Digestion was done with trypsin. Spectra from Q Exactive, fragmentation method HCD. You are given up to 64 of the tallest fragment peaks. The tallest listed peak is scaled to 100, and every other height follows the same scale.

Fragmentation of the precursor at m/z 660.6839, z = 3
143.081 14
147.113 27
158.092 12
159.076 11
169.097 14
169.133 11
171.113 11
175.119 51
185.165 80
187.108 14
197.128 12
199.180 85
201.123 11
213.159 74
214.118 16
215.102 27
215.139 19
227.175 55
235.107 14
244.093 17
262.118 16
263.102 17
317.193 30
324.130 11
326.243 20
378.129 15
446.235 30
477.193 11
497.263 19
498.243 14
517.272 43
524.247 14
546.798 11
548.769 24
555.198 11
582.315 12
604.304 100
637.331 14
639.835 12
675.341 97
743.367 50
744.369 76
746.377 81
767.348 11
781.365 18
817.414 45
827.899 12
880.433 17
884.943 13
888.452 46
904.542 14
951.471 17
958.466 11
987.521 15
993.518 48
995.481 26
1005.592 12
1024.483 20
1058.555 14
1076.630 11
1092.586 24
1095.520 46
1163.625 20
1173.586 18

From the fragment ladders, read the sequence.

With m/z 660.6839 and charge 3+, the precursor has a neutral mass of 1979.030 Da.

Beginning at water plus a proton (19.018), read the y ions from the C-terminus:
y1 175.119: +156.101 = R
y3 317.193: +142.074 = a mass that would fit A + A
y4 446.235: +129.042 = E
y5 517.272: +71.037 = A
y6 604.304: +87.032 = S
y7 675.341: +71.037 = A
y8 746.377: +71.036 = A
y9 817.414: +71.037 = A
y10 888.452: +71.038 = A
y11 987.521: +99.069 = V
y12 1058.555: +71.034 = A
y13 1173.586: +115.031 = D
Delta mass, final y ion to intact peptide (MH+): 806.45 = a gap of unknown composition

Take a proton (1.007) as the start and read the b series from the N-terminus:
b2 213.159: +212.152 = perhaps L/I + V (order unknown)
b3 326.243: +113.084 = L/I
b? 993.518: +667.275 = a gap of unknown composition
b? 1092.586: +99.068 = V
b? 1163.625: +71.039 = A

Between the cleavages of b 326.243 and y 1173.586, by the precursor mass: 481.22 = a gap of unknown composition

Combined: [212.152]L[481.22]DAVAAAASAE[142.074]R. These steps give only the mass of each gap. L = Leu or Ile.

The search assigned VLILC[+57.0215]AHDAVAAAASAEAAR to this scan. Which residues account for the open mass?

212.152 = VL (calculated 212.152)
481.22 = LC[+57.0215]AH (calculated 481.211)
142.074 = AA (calculated 142.074)
The whole peptide comes to 1979.026 Da, against 1979.030 measured.

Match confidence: 99%
Interpreted peaks: internal-AA = 143.081, y1-NH3+ = 158.092, internal-AS = 159.076, internal-AV = 171.113, y1+ = 175.119, a2+ = 185.165, internal-LI-CO = 199.180, b2+ = 213.159, internal-AAA = 214.118, internal-LI = 227.175, y3+ = 317.193, internal-AHD = 324.130, b3+ = 326.243, y4+ = 446.235, b9++ = 497.263, y5+ = 517.272, b10++ = 546.798, b11++ = 582.315, y6+ = 604.304, y7+ = 675.341, y8+ = 746.377, y9+ = 817.414, y17++ = 827.899, y10+ = 888.452, y11+ = 987.521, b9+ = 993.518, y12+ = 1058.555, b10+ = 1092.586, b11+ = 1163.625, y13+ = 1173.586